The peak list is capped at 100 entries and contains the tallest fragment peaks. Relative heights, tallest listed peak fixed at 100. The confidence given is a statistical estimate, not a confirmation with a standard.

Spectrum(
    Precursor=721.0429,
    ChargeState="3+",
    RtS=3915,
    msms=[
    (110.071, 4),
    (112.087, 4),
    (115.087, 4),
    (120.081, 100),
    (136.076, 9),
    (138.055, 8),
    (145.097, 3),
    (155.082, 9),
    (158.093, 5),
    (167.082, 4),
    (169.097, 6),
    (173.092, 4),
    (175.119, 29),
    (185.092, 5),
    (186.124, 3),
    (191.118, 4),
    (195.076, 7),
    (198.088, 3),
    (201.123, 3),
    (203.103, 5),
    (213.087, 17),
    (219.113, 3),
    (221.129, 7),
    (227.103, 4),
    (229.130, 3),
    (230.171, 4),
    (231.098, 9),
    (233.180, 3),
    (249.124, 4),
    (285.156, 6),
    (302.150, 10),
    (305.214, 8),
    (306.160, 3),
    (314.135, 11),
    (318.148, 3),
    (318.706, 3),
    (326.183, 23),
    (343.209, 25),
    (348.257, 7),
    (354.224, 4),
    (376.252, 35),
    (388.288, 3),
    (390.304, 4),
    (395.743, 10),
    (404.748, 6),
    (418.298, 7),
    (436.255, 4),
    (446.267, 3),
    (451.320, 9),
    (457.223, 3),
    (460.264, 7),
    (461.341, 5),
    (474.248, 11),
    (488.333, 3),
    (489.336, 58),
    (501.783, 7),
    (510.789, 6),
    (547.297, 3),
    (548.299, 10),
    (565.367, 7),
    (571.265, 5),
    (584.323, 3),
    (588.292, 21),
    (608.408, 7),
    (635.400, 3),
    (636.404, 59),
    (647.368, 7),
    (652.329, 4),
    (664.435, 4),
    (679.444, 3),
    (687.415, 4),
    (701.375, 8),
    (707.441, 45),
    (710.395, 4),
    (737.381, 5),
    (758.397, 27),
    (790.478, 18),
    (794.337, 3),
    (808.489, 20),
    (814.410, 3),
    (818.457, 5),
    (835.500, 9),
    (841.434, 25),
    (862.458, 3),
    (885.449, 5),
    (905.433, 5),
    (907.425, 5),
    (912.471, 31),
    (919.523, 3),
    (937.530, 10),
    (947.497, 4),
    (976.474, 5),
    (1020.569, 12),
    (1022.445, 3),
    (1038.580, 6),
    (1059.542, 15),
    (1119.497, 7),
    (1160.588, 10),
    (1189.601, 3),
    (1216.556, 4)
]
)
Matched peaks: imm. R-NH3 112.087, imm. F 120.081, internal AT-CO 145.097, internal AT-H2O 155.082, y1-NH3 158.093, internal PA 169.097, internal AT 173.092, y1 175.119, internal FA-CO 191.118, internal TE-CO 203.103, internal TE-H2O 213.087, internal FA 219.113, internal TF-CO 221.129, y2-NH3 229.130, internal TE 231.098, internal TF 249.124, internal GIN 285.156, whole tag 305.214, internal M[+15.9949]GI 318.148, y3-NH3 326.183, y3 343.209, a1 348.257, b1 376.252, y4-NH3 457.223, a2 461.341, y4 474.248, b2 489.336, y5-NH3 571.265, y5 588.292, a3 608.408, b3 636.404, a4 679.444, y6 701.375, b4 707.441, y7 758.397, b5-H2O 790.478, b5 808.489, y8-CH4SO 841.434, y8 905.433, y9-CH4SO 912.471, b6-H2O 919.523, b6 937.530, y9 976.474, b7-H2O 1020.569, b7 1038.580, y10-CH4SO 1059.542, y11-CH4SO 1160.588
Likeliest peptide: [+304.2071]-ALFATETFAM[+15.9949]GINMPAR
Certainty: confident
PTMs: a TMTpro tag on the N-terminus and oxidation on M10
Theoretical neutral mass: 2160.1032 Da
Mass error: +1.7 ppm
Share of listed intensity explained: 73%
Protein match: Exosome RNA helicase MTR4 (MTREX, P42285)
Residues: 478-494
Organism: Homo sapiens
Precursor neutral mass: 2160.107 Da
Stretches of unproven order: P15-A16

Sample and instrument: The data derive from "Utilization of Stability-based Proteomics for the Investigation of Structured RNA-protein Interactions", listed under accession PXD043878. The origin of the sample is Homo sapiens. Sample conditions: strain: LNCaP; material: nuclear lysate. The protein sample was treated with trypsin for digestion. The measurements used Orbitrap Exploris 480 as the mass spectrometer and HCD for fragmentation.